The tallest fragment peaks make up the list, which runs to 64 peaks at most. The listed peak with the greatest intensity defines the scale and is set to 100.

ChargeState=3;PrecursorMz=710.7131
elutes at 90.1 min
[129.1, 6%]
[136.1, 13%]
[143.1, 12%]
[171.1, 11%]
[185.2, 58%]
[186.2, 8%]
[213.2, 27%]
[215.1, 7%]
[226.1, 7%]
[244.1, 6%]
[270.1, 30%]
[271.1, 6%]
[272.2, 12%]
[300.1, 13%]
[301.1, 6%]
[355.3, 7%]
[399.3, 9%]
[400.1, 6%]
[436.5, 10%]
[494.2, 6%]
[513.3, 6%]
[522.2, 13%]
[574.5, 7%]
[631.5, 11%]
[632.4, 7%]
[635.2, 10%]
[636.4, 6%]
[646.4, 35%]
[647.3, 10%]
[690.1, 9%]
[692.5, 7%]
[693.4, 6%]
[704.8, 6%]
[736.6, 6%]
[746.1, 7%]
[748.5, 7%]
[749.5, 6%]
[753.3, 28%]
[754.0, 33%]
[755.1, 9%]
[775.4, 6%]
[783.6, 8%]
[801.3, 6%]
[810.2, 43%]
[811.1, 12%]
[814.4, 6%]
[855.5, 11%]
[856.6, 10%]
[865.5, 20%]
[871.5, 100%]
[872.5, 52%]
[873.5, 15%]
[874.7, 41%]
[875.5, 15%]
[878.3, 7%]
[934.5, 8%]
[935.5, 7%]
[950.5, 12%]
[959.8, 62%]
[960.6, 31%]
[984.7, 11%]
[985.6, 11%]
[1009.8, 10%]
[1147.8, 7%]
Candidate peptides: {"IVGLEIGADDYIPKP[Oxidation]FNPR": "uncertain", "IVGLEIGADDYIPKPFNP[Oxidation]R": "outside chance"}
Peak identities (top candidate): 136.1 = imm. Y | 185.2 = a2+ | 213.2 = b2+ | 270.1 = b3+ | 272.2 = y2+ | 355.3 = a4+ | 436.5 = y7++ | 494.2 = b5-H2O+ | 574.5 = y9++ | 646.4 = y5+ | 647.3 = y5+ iso1 | 704.8 = precursor-H2O+++ | 753.3 = y13++ or b8+ | 810.2 = y14++ | 865.5 = y15-H2O++ | 871.5 = y7+ | 872.5 = y7+ iso1 | 874.7 = y15++ | 950.5 = y17-H2O++ | 959.8 = y17++ | 984.7 = y8+ | 1147.8 = y9+

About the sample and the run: enzyme=trypsin. Data were collected with HCD fragmentation on Orbitrap Fusion. The fragment scans are low resolution (about ±0.5 m/z).